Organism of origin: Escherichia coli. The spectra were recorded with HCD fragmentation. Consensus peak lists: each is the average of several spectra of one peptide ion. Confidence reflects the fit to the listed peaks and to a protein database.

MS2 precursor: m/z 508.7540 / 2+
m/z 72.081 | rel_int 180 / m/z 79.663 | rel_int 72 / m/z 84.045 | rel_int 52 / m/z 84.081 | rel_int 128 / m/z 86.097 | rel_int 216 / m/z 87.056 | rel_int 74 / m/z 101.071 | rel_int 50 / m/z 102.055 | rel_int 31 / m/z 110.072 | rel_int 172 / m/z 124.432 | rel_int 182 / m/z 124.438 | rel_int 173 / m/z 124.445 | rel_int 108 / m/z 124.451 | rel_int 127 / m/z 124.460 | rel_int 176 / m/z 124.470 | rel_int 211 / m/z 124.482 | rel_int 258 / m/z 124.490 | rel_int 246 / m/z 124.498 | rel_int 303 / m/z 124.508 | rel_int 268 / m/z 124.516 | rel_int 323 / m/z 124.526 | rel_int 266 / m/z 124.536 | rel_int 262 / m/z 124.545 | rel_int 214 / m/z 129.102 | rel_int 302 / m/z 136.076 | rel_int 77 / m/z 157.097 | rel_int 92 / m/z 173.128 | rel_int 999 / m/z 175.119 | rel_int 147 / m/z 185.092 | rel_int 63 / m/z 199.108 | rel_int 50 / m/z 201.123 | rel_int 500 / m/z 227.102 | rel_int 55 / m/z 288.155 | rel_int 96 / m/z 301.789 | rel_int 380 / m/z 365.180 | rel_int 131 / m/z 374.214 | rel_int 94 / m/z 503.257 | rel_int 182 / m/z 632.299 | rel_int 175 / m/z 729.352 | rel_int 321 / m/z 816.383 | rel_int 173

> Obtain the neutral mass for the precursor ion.
Subtract 1.00728 from the m/z and multiply the result by 2: 1015.493 Da.

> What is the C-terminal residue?
Arginine [R].

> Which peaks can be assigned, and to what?
84.045 = imm(E-H2O); 86.097 = imm(L/I); 101.071 = imm(Q); 102.055 = imm(E); 173.128 = a2; 175.119 = y1; 201.123 = b2; 288.155 = b3; 365.180 = y6++; 374.214 = y3; 503.257 = y4; 632.299 = y5; 729.352 = y6; 816.383 = y7

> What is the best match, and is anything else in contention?
SLSPEEAQR, 99%

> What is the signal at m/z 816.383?
It is y7 at m/z 816.383: the last 7 residues (SPEEAQR), charge 1+.

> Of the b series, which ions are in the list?
b2 and b3.

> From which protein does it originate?
2-octaprenylphenol hydroxylase (ubiI, P25535), residues 228 to 236.

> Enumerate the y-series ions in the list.
y1, y3, y4, y5, y6 and y7.